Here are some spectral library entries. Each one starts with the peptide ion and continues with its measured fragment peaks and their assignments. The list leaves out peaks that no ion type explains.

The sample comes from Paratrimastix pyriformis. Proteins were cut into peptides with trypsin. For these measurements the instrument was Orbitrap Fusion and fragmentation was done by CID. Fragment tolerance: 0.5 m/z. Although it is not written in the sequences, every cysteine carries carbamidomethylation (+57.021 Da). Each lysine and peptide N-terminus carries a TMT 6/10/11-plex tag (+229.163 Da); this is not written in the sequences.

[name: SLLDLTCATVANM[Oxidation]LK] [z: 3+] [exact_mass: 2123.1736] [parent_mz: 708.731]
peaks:
  376.35|100 <y1>
  643.50|79 <b10-H2O²⁺>
  489.33|75 <y2>
  688.02|57 <b11²⁺>
  652.43|46 <b10²⁺>
  818.78|22 <b13²⁺>
  593.94|11 <b9-H2O²⁺>
  744.96|10 <b12²⁺>
  821.46|9 <y5>
  602.98|9 <b9²⁺>
  375.56|9 <y4²⁺>
  490.35|6 <y2 isotope>
  377.27|6 <y1 isotope>
  750.33|6 <y4>
  875.29|6 <b14²⁺>
  866.14|5 <b14-H2O²⁺>
  804.36|4 <y5-NH3>
  822.49|3 <y5 isotope>
Estimated confidence: confident

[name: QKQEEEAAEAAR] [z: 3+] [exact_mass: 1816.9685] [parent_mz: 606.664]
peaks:
  751.81|100 <b9²⁺>
  787.27|87 <b10²⁺>
  687.26|42 <b8²⁺>
  486.93|30 <b4²⁺>
  822.32|28 <b11²⁺>
  651.37|23 <b7²⁺>
  731.15|22 <y11²⁺>
  317.25|19 <y3>
  551.28|18 <b5²⁺>
  717.34|18 <y7>
  846.42|18 <y8>
Estimated confidence: confident